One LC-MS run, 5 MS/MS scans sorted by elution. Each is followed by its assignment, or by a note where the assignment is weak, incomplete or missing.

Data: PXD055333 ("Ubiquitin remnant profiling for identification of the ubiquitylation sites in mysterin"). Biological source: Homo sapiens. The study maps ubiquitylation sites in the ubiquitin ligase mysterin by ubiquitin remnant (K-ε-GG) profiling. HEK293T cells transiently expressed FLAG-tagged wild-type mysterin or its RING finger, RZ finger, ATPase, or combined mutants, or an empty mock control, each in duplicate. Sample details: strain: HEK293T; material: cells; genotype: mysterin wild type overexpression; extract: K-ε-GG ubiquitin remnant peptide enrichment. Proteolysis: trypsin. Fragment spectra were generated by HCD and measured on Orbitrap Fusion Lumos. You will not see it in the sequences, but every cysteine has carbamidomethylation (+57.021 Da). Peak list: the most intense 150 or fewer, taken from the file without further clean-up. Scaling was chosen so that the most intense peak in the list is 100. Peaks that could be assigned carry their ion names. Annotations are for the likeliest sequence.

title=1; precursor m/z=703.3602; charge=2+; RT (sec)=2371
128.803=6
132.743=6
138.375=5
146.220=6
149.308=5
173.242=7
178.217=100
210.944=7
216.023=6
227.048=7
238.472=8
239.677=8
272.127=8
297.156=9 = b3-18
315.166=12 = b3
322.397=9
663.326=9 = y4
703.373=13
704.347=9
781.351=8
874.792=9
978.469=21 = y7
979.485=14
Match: INSITVDNCK[+114.0429]K
ID confidence: 85%

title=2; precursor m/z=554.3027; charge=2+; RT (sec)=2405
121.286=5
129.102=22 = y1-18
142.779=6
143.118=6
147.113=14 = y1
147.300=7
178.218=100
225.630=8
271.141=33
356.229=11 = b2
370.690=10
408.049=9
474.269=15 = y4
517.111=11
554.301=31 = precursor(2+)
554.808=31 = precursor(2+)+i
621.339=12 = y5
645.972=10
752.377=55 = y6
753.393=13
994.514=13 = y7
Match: IK[+114.0429]MFAQQK
ID confidence: 99%

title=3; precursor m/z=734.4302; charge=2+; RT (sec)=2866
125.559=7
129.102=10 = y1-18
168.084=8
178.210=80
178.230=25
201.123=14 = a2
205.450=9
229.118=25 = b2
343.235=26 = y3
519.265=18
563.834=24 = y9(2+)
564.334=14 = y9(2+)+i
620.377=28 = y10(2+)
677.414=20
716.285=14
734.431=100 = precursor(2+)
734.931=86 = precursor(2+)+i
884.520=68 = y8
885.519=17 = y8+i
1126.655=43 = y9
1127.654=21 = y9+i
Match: DLLK[+114.0429]ANVEKPVK
ID confidence: 90%

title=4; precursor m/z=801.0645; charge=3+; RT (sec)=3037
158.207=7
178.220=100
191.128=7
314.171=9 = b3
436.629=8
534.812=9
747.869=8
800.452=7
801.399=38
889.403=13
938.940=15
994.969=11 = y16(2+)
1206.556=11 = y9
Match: LAEVLVGEQQQCQDAK[+114.0429]SQQK
ID confidence: 55%

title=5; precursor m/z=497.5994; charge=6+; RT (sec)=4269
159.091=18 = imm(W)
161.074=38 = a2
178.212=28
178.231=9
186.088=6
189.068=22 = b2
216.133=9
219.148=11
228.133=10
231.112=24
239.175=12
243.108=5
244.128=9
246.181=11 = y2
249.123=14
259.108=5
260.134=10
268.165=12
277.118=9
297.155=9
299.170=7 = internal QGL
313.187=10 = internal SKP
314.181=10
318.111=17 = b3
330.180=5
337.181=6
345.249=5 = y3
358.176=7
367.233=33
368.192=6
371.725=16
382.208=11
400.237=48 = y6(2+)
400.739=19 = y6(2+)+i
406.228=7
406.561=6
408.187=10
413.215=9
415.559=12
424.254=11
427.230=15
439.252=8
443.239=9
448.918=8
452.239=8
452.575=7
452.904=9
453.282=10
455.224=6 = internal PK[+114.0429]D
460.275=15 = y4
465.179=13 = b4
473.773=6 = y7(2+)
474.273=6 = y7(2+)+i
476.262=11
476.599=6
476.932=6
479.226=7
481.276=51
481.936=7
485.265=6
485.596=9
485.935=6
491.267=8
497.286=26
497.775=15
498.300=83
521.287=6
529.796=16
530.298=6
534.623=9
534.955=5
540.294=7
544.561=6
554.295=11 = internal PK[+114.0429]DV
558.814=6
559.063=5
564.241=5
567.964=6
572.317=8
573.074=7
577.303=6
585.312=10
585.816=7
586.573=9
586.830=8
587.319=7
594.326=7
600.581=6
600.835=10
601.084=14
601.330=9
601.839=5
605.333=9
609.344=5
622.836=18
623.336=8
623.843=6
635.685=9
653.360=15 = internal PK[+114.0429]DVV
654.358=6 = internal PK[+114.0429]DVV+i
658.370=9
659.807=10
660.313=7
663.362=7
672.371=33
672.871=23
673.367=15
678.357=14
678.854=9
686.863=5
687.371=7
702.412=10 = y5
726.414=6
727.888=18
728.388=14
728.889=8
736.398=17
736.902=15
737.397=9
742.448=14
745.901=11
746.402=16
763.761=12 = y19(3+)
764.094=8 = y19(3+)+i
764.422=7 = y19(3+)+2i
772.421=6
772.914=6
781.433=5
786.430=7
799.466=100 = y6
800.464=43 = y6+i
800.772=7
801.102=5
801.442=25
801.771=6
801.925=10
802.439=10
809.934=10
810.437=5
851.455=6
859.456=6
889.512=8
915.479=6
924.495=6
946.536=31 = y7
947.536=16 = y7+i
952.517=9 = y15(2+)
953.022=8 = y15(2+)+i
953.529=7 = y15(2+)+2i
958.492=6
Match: GMEFVQGLSKPGRPHQWVFPK[+114.0429]DVVK
ID confidence: 90%